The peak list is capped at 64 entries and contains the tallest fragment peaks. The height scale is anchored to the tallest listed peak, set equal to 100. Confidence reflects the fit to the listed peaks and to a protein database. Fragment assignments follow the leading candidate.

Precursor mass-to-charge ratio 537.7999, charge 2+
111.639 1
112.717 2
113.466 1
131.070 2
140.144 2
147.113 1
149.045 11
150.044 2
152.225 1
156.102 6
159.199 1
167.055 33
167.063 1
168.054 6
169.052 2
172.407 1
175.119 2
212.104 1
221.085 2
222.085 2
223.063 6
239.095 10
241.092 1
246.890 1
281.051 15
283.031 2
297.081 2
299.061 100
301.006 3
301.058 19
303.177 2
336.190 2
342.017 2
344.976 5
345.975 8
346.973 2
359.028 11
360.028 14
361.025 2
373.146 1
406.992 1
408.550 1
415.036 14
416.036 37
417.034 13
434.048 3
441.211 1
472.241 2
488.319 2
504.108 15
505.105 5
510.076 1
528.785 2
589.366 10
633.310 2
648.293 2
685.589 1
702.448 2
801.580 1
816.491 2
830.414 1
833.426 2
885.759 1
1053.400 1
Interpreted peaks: 175.119 = y1 +R, 488.319 = y3 +K[+72.0211]L, 589.366 = y4 +T, 702.448 = y5 +I, 816.491 = y6 +N, 373.146 = b4, 241.092 = b3-H2O
Matches:
1) SGNNITK[+72.0211]LR (40%)

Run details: Sampled organism(s): Frankliniella sp. BIOUG14947-G11. Conditions of this sample: material: whole insect; extract: anti-lactyllysine immunoaffinity enrichment. For digestion, trypsin was used. Spectra from Q Exactive HF, fragmentation method HCD.